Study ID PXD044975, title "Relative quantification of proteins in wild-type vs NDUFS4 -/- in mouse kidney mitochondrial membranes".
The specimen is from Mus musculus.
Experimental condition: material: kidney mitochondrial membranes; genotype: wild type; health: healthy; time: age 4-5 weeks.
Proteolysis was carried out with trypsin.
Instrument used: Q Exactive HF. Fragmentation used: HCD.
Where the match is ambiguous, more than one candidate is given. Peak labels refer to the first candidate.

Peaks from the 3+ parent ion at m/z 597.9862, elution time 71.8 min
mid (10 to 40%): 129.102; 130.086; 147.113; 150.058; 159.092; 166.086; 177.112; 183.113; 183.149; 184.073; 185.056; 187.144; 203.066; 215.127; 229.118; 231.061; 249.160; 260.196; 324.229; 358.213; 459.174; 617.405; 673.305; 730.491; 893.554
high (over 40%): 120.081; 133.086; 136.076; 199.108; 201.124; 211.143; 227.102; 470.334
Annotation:
147.113	y1
260.196	y2
187.144	y3^2+
470.334	y4
617.405	y5
730.491	y6
893.554	y7
231.061	b2
459.174	b4
673.305	b6
129.102	y1-H2O
130.086	y1-NH3
203.066	a2
183.149	int. PL-CO
199.108	int. TP
201.124	int. DL-CO
211.143	int. PL
227.102	int. PE
229.118	int. DL
324.229	int. PLL
358.213	int. LFP
120.081	F immonium
136.076	Y immonium
Peptide call: DDLDLTPEYLFPLLK
Reliability: high
Alternatives: none close
Formula: C85H130N16O26
Explained intensity: 77%
Backbone bonds with an ion: 10 of 14
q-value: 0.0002
Source protein: Mitochondrial Rho GTPase 1 (Rhot1, Q8BG51)
Protein positions: 291-305
Organism: Mus musculus
Cleavage: one end was not made by the enzyme
Residues the ladder does not order: L3-D4, L5-T6, P7-E8